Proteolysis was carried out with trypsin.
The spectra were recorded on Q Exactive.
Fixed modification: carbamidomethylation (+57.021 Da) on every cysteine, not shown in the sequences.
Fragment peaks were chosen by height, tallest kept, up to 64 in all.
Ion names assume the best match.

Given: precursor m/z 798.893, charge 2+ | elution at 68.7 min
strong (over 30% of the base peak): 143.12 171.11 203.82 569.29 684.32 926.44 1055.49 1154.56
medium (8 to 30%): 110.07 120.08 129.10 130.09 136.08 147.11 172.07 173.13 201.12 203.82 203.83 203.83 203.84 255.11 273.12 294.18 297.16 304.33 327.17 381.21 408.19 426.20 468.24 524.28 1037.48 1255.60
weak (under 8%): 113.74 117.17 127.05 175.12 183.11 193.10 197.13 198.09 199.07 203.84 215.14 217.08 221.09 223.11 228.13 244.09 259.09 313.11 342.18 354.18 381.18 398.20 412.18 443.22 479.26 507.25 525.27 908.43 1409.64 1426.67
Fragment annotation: 147.11 = y1, 294.18 = y2, 381.21 = y3, 468.24 = y4, 569.29 = y5, 684.32 = y6, 926.44 = y8, 1055.49 = y9, 1154.56 = y10, 1255.60 = y11, 1426.67 = y13, 171.11 = b2, 228.13 = b3, 342.18 = b4, 443.22 = b5, 129.10 = y1-H2O, 130.09 = y1-NH3, 908.43 = y8-H2O, 1037.48 = y9-H2O, 1409.64 = y13-NH3, 426.20 = b5-NH3, 524.28 = b6-H2O, 525.27 = b6-NH3, 143.12 = a2, 172.07 = int(GN), 173.13 = int(TV-CO), 183.11 = int(TV-H2O), 199.07 = int(DT-H2O), 201.12 = int(TV), 217.08 = int(DT), 255.11 = int(GNT-H2O), 259.09 = int(EE), 273.12 = int(GNT), 120.08 = immonium F
ID: GLGNTVEEIDTSSFK (prob. 99%)
Modifications: none
Formula: C68H109N17O27